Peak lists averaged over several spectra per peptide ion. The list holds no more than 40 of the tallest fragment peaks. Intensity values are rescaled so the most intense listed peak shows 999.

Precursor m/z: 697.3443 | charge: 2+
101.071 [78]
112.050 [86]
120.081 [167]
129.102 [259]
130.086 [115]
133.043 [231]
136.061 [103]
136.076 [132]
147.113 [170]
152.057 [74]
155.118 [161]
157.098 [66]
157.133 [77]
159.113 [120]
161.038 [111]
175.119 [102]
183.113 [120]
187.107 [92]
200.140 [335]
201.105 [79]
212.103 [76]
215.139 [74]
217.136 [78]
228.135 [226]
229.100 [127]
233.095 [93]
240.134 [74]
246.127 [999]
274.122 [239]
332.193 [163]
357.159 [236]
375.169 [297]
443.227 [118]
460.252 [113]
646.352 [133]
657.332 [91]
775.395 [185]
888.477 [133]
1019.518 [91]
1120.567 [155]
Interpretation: C[+57.0215]LTMIESVQGQK
ID confidence: high
Formula: C57H100N16O20S2
Matched intensity: 73%
Bonds covered: 8 of 11
Source protein: Cyclic di-GMP binding protein BcsE (bcsE, P37657)
Peak annotations:
101.071 [78] [immonium Q]
112.050 [86] [n/a]
120.081 [167] [n/a]
129.102 [259] [y1-H2O]
130.086 [115] [y1-NH3]
133.043 [231] [a1]
136.061 [103] [n/a]
136.076 [132] [n/a]
147.113 [170] [y1]
152.057 [74] [n/a]
155.118 [161] [n/a]
157.098 [66] [n/a]
157.133 [77] [n/a]
159.113 [120] [int. SV-CO]
161.038 [111] [n/a]
175.119 [102] [n/a]
183.113 [120] [n/a]
187.107 [92] [int. SV]
200.140 [335] [int. VQ-CO]
201.105 [79] [n/a]
212.103 [76] [n/a]
215.139 [74] [int. LT]
217.136 [78] [n/a]
228.135 [226] [int. VQ]
229.100 [127] [n/a]
233.095 [93] [int. TM]
240.134 [74] [n/a]
246.127 [999] [a2]
274.122 [239] [b2]
332.193 [163] [y3]
357.159 [236] [b3-H2O]
375.169 [297] [b3]
443.227 [118] [y4-NH3]
460.252 [113] [y4]
646.352 [133] [y6]
657.332 [91] [n/a]
775.395 [185] [y7]
888.477 [133] [y8]
1019.518 [91] [y9]
1120.567 [155] [y10]

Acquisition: The analysed material came from Escherichia coli. Fragmentation = HCD.